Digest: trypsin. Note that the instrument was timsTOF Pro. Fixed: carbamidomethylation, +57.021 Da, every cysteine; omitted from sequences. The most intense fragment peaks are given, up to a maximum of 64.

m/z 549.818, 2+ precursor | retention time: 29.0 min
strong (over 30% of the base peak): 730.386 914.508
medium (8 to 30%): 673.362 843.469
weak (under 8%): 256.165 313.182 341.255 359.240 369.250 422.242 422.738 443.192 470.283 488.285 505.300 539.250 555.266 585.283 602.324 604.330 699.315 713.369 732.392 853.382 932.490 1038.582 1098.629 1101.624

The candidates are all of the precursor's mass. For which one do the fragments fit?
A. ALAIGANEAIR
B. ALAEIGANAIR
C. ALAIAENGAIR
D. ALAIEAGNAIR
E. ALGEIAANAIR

ALAIGANEAIR, candidate A.

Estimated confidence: 99%
Peak annotations: 359.240 is y3 +AIR, 488.285 is y4 +E, 602.324 is y5 +N, 673.362 is y6 +A, 730.386 is y7 +G, 843.469 is y8 +I, 422.242 is y8^2, 914.508 is y9 +A, 256.165 is b3 +ALA, 369.250 is b4 +I, 505.300 is y10-H2O^2, 341.255 is a4, 1098.629 is parent